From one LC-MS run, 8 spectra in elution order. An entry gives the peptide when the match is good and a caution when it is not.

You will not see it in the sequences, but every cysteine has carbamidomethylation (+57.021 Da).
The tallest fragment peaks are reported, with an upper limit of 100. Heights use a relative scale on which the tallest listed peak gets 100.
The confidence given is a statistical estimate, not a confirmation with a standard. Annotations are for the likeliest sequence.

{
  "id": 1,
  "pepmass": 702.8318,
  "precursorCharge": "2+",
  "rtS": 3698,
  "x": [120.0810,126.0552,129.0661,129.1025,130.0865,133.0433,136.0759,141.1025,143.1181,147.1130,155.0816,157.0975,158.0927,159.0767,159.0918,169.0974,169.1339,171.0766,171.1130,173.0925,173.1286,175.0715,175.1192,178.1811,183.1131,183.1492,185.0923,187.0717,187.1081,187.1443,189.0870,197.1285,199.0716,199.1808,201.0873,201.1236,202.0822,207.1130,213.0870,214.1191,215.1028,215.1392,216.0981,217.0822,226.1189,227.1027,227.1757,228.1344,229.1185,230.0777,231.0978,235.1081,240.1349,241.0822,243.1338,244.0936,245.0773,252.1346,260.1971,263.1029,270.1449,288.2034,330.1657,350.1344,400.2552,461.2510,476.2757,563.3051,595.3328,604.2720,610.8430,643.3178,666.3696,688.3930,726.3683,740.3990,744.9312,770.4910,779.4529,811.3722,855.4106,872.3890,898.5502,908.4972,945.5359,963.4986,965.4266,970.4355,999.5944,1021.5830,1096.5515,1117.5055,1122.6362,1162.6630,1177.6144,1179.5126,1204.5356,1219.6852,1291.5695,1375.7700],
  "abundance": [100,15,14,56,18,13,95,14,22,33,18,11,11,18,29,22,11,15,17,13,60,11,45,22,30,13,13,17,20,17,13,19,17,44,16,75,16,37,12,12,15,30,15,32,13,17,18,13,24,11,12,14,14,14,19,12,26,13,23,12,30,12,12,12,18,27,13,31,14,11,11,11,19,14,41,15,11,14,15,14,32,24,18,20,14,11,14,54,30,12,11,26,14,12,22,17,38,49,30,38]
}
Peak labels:
147.11 → y1
260.20 → y2
476.28 → y4
563.31 → y5
726.37 → y6
855.41 → y7
970.44 → y8
1117.51 → y9
1204.54 → y10
1291.57 → y11
201.12 → b2
129.10 → y1-H2O
130.09 → y1-NH3
183.11 → b2-H2O
270.14 → b3-H2O
173.13 → a2
330.17 → int(SEL)
350.13 → int(SFD)
120.08 → immonium F
136.08 → immonium Y
Candidate: LSSFDEYSSELK
Estimated probability: 0.99
Also possible: nothing close
Calculated mass: 1403.6456 Da | Explained intensity: 36%

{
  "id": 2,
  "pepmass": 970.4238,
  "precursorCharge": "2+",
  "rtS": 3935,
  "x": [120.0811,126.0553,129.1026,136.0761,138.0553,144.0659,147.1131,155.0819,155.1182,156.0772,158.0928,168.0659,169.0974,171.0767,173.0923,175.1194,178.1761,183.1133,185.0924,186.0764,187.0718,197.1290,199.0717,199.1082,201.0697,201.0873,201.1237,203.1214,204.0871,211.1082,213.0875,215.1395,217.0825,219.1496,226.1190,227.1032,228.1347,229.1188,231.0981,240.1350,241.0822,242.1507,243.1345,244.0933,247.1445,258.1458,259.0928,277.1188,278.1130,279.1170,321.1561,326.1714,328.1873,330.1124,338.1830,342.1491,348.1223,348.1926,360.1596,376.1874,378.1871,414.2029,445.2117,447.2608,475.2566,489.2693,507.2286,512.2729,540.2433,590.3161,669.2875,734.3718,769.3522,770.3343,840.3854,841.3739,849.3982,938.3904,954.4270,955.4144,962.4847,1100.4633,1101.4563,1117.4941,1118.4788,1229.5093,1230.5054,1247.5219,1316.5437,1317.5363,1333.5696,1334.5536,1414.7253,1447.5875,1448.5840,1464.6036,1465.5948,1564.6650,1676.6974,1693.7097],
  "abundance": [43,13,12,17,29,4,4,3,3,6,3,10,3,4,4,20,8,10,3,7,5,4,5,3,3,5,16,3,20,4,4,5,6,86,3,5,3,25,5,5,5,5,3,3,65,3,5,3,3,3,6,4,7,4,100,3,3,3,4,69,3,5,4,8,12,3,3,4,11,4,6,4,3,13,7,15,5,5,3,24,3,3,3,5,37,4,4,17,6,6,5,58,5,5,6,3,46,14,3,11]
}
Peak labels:
175.12 → y1
338.18 → y2
540.24 → y4
669.29 → y5
770.33 → y6
841.37 → y7
955.41 → y8
1118.48 → y9
1247.52 → y10
1334.55 → y11
1465.59 → y12
1564.67 → y13
1693.71 → y14
247.14 → b2
376.19 → b3
475.26 → b4
158.09 → y1-NH3
321.16 → y2-NH3
938.39 → y8-NH3
1100.46 → y9-H2O
1101.46 → y9-NH3
1229.51 → y10-H2O
1230.51 → y10-NH3
1316.54 → y11-H2O
1317.54 → y11-NH3
1447.59 → y12-H2O
219.15 → a2
348.19 → a3
447.26 → a4
155.08 → int(AT-H2O)
173.09 → int(AT)
199.07 → int(SE-H2O)
201.12 → int(VE-CO)
211.11 → int(VE-H2O)
213.09 → int(TQ(+0.98)-H2O)
217.08 → int(SE)
229.12 → int(VE)
231.10 → int(TQ(+0.98))
278.11 → int(YN)
328.19 → int(VEV)
330.11 → int(MSE-H2O)
342.15 → int(EVM-H2O)
348.12 → int(MSE)
360.16 → int(EVM)
120.08 → immonium F
136.08 → immonium Y
1448.58 → y12-H2O M+1
Candidate: FVEVMSEYNATQ(+0.98)SDYR
Estimated probability: 0.99
Also possible: nothing close
Calculated mass: 1938.8306 Da | Explained intensity: 74%

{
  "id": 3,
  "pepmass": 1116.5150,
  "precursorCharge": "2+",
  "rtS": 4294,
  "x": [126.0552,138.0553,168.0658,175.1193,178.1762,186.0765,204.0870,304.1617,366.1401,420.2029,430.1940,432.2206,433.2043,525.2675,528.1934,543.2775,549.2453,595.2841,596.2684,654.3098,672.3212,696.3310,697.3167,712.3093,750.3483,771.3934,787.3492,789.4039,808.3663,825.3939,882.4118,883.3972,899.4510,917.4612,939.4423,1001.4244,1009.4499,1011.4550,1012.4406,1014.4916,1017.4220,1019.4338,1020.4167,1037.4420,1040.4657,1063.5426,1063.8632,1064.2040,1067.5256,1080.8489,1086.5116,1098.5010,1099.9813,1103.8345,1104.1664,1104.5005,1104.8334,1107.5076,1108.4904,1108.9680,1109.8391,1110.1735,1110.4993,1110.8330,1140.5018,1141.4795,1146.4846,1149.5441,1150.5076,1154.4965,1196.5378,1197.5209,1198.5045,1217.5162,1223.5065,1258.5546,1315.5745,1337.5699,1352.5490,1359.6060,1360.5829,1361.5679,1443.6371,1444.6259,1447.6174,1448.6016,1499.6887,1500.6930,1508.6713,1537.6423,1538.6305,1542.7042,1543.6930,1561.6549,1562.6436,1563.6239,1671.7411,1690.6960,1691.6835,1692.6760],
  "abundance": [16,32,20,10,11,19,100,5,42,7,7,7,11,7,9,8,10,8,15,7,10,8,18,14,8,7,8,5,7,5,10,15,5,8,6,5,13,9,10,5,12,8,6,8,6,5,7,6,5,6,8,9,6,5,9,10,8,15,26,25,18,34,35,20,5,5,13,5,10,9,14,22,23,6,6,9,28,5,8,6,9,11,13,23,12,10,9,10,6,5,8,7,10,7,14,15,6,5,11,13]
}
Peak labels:
175.12 → y1
420.20 → y3
549.25 → y4
712.31 → y5
825.39 → y6
939.44 → y7
1086.51 → y8
1258.55 → y10
1315.57 → y11
1443.64 → y12
1542.70 → y13
1671.74 → y14
1009.45 → y18++
789.40 → b8
917.46 → b9
808.37 → y6-NH3
543.28 → b6-H2O
672.32 → b7-H2O
771.39 → b8-H2O
899.45 → b9-H2O
1107.51 → precursor-H2O++
Candidate: TISASTQ(+0.98)VQGGDFNLYENMR
Estimated probability: 0.95
Also possible: nothing close
Calculated mass: 2231.0165 Da | Explained intensity: 17%

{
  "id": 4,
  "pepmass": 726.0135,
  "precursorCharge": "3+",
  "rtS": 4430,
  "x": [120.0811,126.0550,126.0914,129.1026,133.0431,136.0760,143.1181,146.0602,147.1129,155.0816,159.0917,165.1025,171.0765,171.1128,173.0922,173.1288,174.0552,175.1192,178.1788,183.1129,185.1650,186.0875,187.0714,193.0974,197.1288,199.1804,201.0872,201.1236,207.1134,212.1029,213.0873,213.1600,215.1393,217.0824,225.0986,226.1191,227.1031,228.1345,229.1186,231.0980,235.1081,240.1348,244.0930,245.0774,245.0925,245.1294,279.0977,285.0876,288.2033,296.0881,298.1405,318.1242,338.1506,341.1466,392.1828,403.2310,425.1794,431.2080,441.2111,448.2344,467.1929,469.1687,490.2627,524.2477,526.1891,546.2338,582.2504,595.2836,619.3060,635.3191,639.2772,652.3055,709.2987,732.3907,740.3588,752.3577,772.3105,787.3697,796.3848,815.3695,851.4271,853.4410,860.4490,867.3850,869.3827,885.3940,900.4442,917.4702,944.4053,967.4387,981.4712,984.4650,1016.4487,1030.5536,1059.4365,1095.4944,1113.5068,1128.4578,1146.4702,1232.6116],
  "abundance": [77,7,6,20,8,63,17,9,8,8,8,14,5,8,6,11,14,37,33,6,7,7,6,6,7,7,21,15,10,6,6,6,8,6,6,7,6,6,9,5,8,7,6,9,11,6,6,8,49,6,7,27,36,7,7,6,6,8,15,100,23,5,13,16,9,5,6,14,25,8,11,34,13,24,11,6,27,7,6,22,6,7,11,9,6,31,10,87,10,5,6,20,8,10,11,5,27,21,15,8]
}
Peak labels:
175.12 → y1
288.20 → y2
403.23 → y3
490.26 → y4
619.31 → y5
732.39 → y6
860.45 → y7
917.47 → y8
1030.55 → y9
1232.61 → y11
225.10 → b2
425.18 → b4
524.25 → b5
595.28 → b6
652.31 → b7
815.37 → b8
944.41 → b9
1059.44 → b10
1146.47 → b11
900.44 → y8-NH3
1128.46 → b11-H2O
787.37 → a8
228.13 → int(VAG)
136.08 → immonium Y
Candidate: HSAEVAGYQ(+0.98)DSIGQLESDLR
Estimated probability: 0.99
Also possible: nothing close
Calculated mass: 2175.0080 Da | Explained intensity: 35% | Species: Mus musculus

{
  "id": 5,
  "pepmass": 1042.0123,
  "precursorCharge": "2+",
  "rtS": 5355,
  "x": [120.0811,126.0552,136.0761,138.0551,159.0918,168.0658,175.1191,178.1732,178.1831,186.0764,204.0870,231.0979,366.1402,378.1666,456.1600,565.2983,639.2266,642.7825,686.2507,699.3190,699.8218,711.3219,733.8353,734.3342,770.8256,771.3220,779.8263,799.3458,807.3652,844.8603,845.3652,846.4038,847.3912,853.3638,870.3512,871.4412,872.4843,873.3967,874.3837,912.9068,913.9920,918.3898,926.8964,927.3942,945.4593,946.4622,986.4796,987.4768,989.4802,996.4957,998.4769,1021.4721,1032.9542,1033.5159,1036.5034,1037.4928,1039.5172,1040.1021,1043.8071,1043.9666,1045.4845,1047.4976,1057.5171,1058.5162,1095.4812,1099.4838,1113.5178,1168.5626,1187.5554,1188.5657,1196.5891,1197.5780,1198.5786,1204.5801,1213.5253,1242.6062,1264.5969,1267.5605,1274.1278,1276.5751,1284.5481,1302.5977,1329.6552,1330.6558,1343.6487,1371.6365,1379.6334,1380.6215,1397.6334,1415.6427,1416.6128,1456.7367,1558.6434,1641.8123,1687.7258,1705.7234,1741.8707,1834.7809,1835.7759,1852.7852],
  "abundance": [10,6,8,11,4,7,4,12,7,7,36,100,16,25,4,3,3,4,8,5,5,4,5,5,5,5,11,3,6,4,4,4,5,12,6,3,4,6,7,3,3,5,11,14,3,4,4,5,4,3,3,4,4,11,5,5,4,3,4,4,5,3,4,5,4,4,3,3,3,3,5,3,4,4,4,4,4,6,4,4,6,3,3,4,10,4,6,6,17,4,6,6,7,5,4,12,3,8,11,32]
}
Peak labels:
996.50 → y8
1196.59 → y10
1343.65 → y11
1456.74 → y12
1641.81 → y14
998.48 → b10-H2O
120.08 → immonium F
136.08 → immonium Y
159.09 → immonium W
Candidate: GAANQGQIFEAYNMAALWK
Estimated probability: 0.60
Also possible: other [0.40]

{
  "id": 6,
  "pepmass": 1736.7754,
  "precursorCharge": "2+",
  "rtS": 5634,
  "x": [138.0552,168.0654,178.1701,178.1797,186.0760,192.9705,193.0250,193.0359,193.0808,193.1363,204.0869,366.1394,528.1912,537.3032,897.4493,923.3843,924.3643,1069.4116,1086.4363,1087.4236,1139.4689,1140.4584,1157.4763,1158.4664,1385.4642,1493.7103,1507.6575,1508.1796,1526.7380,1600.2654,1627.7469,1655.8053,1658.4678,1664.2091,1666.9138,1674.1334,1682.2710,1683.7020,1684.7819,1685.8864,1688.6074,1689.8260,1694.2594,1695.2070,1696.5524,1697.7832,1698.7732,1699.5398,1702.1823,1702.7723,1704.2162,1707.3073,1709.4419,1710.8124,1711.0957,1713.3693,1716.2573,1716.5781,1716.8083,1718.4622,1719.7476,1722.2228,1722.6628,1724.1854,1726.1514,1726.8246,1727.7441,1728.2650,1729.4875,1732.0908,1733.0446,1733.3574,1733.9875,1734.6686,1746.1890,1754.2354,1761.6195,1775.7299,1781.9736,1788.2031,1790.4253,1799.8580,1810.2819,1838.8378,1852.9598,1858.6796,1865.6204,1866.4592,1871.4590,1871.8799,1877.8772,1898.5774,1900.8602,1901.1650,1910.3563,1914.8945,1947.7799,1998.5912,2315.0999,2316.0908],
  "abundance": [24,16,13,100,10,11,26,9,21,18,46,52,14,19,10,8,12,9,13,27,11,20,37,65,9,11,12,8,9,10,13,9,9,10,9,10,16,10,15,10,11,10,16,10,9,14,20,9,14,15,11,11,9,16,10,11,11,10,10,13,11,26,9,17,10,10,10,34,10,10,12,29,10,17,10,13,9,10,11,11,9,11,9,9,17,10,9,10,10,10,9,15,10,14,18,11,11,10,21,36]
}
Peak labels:
537.30 → y4
897.45 → y7
1627.75 → y14
1698.77 → y15
923.38 → b8
1086.44 → b9
1157.48 → b10
1139.47 → b10-H2O
1728.27 → precursor-NH3++
Candidate: SSWVMTCAYAPSGNYVACGGLDN(+0.98)ICSIYNLK
Estimated probability: 0.50
Also possible: other [0.50]

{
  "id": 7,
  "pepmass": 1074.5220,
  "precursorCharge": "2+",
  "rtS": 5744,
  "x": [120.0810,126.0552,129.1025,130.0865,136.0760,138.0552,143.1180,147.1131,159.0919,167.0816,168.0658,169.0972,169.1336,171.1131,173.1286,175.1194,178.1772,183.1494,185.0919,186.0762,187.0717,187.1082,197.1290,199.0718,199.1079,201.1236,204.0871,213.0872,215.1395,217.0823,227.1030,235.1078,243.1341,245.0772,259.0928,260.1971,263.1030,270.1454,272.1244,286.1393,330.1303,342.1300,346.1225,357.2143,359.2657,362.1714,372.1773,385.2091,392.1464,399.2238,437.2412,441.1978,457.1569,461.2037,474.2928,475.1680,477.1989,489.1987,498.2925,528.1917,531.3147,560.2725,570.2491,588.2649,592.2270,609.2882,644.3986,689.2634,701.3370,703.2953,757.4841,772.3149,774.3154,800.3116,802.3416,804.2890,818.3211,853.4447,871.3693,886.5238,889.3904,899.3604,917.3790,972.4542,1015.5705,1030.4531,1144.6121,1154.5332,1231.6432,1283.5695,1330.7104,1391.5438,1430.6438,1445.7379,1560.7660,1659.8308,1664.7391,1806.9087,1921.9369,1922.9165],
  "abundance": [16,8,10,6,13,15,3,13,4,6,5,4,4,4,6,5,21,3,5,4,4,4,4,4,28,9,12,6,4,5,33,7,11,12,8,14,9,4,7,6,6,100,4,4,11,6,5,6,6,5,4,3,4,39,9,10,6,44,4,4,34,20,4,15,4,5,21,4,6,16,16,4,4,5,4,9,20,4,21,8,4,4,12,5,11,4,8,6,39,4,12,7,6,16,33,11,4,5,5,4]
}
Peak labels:
147.11 → y1
260.20 → y2
359.27 → y3
474.29 → y4
531.31 → y5
644.40 → y6
757.48 → y7
886.52 → y8
1015.57 → y9
1144.61 → y10
1231.64 → y11
1330.71 → y12
1445.74 → y13
1560.77 → y14
1659.83 → y15
1806.91 → y16
1921.94 → y17
227.10 → b2
342.13 → b3
489.20 → b4
588.26 → b5
703.30 → b6
818.32 → b7
1391.54 → b12
129.10 → y1-H2O
130.09 → y1-NH3
800.31 → b7-H2O
199.11 → a2
461.20 → a4
560.27 → a5
143.12 → int(LG-CO)
169.10 → int(VS-H2O)
171.11 → int(LG)
187.11 → int(VS)
199.07 → int(SE-H2O)
215.14 → int(EL-CO)
217.08 → int(SE)
235.11 → int(DF-CO)
243.13 → int(EL)
245.08 → int(ED)
259.09 → int(EE)
263.10 → int(DF)
272.12 → int(GDV)
286.14 → int(LGD)
330.13 → int(VDD)
346.12 → int(SEE)
362.17 → int(DFV)
372.18 → int(EEL)
385.21 → int(LGDV)
392.15 → int(EDF)
399.22 → int(LLGD)
475.17 → int(SEEE)
477.20 → int(DFVD)
120.08 → immonium F
Candidate: PEDFVDDVSEEELLGDVLK
Estimated probability: 0.99
Also possible: nothing close
Calculated mass: 2147.0158 Da | Explained intensity: 73%

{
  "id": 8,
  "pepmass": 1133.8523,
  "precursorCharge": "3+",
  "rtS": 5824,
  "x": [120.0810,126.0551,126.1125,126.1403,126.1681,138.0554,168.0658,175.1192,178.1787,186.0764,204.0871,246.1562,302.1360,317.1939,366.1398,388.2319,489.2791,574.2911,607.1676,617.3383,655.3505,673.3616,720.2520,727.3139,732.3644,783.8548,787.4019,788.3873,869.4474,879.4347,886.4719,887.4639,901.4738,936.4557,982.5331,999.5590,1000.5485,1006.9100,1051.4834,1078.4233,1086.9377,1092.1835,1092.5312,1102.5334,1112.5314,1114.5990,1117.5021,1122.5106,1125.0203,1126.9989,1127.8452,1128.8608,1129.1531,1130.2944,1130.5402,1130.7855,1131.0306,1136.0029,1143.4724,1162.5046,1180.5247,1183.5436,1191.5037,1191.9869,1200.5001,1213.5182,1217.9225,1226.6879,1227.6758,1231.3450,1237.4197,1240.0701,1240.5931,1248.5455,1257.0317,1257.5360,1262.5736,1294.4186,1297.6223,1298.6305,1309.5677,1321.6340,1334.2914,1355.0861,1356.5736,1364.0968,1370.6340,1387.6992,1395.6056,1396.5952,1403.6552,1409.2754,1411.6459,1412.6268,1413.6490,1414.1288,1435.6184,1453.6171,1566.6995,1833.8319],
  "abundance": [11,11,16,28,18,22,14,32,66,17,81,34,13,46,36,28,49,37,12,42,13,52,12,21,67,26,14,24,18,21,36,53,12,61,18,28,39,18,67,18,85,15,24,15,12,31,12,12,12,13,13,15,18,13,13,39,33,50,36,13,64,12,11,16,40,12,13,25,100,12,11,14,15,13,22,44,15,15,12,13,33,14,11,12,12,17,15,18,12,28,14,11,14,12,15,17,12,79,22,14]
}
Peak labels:
175.12 → y1
246.16 → y2
317.19 → y3
388.23 → y4
489.28 → y5
617.34 → y7
732.36 → y8
879.43 → y9
936.46 → y10
1051.48 → y11
1180.52 → y12
1309.57 → y13
1396.60 → y14
1453.62 → y15
727.31 → y15++
1566.70 → y16
783.85 → y16++
1086.94 → y21++
1143.47 → y22++
1257.54 → y24++
1364.10 → y26++
574.29 → b5
673.36 → b6
787.40 → b7
886.47 → b8
999.56 → b9
1227.68 → b11
1387.70 → b12
1833.83 → b16
1162.50 → y12-H2O
1435.62 → y15-H2O
1078.42 → y21-NH3++
1191.99 → y23-H2O++
1355.09 → y26-H2O++
655.35 → b6-H2O
869.45 → b8-NH3
982.53 → b9-NH3
1127.85 → precursor-H2O+++
120.08 → immonium F
Candidate: VTEMLVNVLN(+0.98)ICSDDELGSEEDGFDGATAAAR
Estimated probability: 0.80
Also possible: VTEMLVN(+0.98)VLNICSDDELGSEEDGFDGATAAAR [0.10]
Positional isomers that this scan does not fully resolve.

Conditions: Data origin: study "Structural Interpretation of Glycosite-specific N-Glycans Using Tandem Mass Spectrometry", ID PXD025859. Conditions of this sample: organism: Mus musculus; material: brain; treatment: sialidase. Digestion: trypsin. The peptide ions were fragmented by HCD; the mass spectrometer was Orbitrap Fusion Lumos.